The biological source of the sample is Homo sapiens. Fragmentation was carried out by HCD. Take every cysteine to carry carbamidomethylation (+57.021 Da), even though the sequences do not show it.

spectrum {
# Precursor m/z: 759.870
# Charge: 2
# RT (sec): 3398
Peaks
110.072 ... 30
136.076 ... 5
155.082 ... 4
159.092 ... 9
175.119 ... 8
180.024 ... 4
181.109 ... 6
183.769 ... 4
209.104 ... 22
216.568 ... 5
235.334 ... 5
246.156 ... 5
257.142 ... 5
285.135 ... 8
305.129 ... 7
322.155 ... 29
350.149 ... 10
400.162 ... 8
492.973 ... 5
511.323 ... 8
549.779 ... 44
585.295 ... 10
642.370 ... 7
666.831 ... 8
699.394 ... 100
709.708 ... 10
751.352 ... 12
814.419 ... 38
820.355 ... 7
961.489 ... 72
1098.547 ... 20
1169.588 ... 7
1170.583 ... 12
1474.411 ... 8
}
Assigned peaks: y(1) +R at 175.119 | y(2) +A at 246.156 | y(5) +PWI at 642.370 | y(6) +G at 699.394 | y(7) +D at 814.419 | y(8) +F at 961.489 | y(9) +H at 1098.547 | y(9) 2+ at 549.779 | y(10) +A at 1169.588 | y(10) 2+ at 585.295 | y(11) 2+ +Y at 666.831 | b(2) +WY at 350.149 | a(2) at 322.155 | precursor-NH3 2+ at 751.352 | internal-GP at 155.082 | internal-AH-CO at 181.109 | internal-AH at 209.104 | internal-HF at 285.135 | internal-HFD at 400.162 | imm H at 110.072 | imm Y at 136.076 | imm W at 159.092
What it could be:
1. WYAHFDGPWIAR - 99%
Modified residues: none | Chemical formula: C75H95N19O16 | Calculated mass: 1517.7204 Da | Intensity explained: 85% | Cleavages seen: 9 of 11 | Species: Homo sapiens | Precursor neutral mass: 1517.725 Da | Order not shown by the fragments: P8-I10